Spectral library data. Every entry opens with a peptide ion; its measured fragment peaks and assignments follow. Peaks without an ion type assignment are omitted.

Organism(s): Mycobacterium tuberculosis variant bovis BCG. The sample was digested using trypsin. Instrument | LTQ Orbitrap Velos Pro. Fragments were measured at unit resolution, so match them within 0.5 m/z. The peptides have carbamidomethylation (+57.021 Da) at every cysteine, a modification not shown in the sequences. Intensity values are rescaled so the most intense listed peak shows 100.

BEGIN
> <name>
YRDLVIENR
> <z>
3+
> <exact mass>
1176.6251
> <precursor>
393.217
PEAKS
209.7 / 2 (y3^2)
266.2 / 67 (y4^2)
274.7 / 2 (b4^2)
289.2 / 12 (y2)
324.3 / 55 (b5^2)
380.8 / 45 (b6^2)
418.3 / 65 (y3)
419.2 / 8 (y3 M+1)
435.3 / 1 (b3)
445.4 / 6 (b7^2)
531.3 / 100 (y4)
532.3 / 16 (y4 M+1)
548.3 / 30 (b4)
549.3 / 7 (b4 M+1)
630.5 / 3 (y5)
647.4 / 66 (b5)
648.4 / 14 (b5 M+1)
760.5 / 3 (b6)
END
Assignment confidence: 99%

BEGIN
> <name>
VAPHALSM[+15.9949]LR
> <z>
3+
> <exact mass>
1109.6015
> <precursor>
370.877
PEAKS
143.1 / 6 (a2)
171.1 / 11 (b2)
422.4 / 2 (y7^2)
462.0 / 7 (y8-18^2)
470.9 / 100 (y8^2)
506.4 / 11 (y9^2)
END
Assignment confidence: 99%

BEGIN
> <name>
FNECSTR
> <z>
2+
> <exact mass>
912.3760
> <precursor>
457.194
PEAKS
175.1 / 7 (y1)
234.1 / 3 (a2)
245.1 / 13 (b2-17)
262.1 / 36 (b2)
276.1 / 6 (y2)
363.2 / 20 (y3 or a3)
374.2 / 5 (b3-17)
383.7 / 9 (y6^2)
391.2 / 19 (b3)
392.2 / 3 (b3 M+1)
448.7 / 100 (precursor-18^2)
506.2 / 2 (y4-17)
523.2 / 35 (y4)
524.3 / 6 (y4 M+1)
534.2 / 4 (b4-17)
551.2 / 4 (b4)
634.3 / 4 (y5-18)
652.2 / 90 (y5)
653.2 / 21 (y5 M+1)
749.3 / 4 (y6-17)
766.3 / 13 (y6)
767.3 / 4 (y6 M+1)
END
Assignment confidence: 99%